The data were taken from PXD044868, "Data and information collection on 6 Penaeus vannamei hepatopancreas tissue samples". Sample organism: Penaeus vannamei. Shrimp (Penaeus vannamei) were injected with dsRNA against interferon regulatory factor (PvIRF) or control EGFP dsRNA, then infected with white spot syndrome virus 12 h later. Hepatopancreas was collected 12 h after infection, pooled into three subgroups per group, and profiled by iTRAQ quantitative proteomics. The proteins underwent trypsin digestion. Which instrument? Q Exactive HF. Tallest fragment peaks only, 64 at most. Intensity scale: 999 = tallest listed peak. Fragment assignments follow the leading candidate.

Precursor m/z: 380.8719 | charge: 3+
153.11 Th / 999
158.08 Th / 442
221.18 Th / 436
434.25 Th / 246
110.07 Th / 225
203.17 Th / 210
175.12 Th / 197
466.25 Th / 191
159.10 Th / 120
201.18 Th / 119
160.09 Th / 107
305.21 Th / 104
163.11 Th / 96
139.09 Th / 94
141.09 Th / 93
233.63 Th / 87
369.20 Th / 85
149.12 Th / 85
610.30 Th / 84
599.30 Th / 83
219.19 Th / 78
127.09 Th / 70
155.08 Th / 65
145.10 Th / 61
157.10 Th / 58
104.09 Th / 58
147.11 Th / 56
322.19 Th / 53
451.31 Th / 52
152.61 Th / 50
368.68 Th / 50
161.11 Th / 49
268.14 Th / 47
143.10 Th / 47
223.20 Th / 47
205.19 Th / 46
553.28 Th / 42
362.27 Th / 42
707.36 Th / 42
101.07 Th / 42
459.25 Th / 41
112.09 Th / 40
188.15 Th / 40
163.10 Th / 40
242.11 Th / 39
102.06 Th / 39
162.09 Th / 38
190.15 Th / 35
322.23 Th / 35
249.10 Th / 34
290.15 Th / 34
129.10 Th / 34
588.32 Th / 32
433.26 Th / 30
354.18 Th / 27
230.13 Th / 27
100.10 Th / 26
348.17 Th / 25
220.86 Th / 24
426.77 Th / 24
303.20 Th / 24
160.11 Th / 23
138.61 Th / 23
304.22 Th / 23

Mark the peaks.
434.25 [b1] | 110.07 [immonium H] | 175.12 [y1] | 466.25 [y4] | 233.63 [y4++] | 369.20 [y3] | 610.30 [y6] | 268.14 [y5-H2O++] | 553.28 [y5] | 707.36 [y7] | 112.09 [immonium R-NH3] | 242.11 [int(PGS)] | 102.06 [immonium E] | 588.32 [b3] | 354.18 [y7++]

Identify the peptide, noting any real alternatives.
[iTRAQ8plex]-EPGSPGHR
Reliability: 99%

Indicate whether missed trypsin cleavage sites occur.
Zero.

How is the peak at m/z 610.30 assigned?
m/z 610.30 corresponds to y6, i.e. the last 6 residues (GSPGHR), charge 1+.

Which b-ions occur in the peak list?
b1 and b3.

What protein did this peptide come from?
DE-cadherin (C7M84_013361, A0A423SWA2), residues 107 to 114.